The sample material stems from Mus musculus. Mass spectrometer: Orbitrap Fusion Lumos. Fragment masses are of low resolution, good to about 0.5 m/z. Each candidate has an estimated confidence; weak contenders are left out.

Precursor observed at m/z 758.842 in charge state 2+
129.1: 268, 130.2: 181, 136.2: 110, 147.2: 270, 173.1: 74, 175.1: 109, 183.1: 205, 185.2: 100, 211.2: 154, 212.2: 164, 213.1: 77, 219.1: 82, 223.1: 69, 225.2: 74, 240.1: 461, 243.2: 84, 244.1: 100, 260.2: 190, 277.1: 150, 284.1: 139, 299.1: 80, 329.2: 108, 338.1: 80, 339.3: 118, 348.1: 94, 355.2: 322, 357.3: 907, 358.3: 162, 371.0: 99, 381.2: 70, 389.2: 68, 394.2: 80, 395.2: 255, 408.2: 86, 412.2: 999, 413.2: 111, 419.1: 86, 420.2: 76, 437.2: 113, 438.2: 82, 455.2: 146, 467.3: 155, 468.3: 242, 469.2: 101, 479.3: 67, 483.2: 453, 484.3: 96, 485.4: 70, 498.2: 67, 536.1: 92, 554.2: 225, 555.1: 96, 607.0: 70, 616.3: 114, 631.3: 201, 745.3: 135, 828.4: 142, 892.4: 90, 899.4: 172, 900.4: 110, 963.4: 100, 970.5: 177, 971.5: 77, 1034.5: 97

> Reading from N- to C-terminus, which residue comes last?
That is lysine (K).

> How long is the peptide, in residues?
It contains 14 residues.

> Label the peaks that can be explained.
- y(1)-H2O, 129.1
- y(1), 147.2
- a(2), 212.2
- b(2)-NH3, 223.1
- b(2), 240.1
- y(2)-NH3, 243.2
- y(2), 260.2
- b(3)-NH3, 338.1
- y(3)-H2O, 339.3
- b(3), 355.2
- y(3), 357.3
- y(3) iso1, 358.3
- b(4)-H2O, 394.2
- b(4)-NH3, 395.2
- b(4), 412.2
- b(4) iso1, 413.2
- a(5), 455.2
- y(4)-H2O, 467.3
- y(4)-NH3, 468.3
- y(4)-NH3 iso1, 469.2
- b(5), 483.2
- b(5) iso1, 484.3
- y(4), 485.4
- b(6)-H2O, 536.1
- b(6), 554.2
- b(6) iso1, 555.1
- y(5), 616.3
- y(6), 745.3
- y(7), 892.4
- y(8), 963.4
- y(9), 1034.5

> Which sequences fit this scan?
[Ammonia-loss]-QQDGAAAM[Oxidation]EMQPLK
Assignment confidence: 98%

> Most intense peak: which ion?
At m/z 412.2 the ion is b(4), which denotes the first 4 residues (QQDG), charge 1+.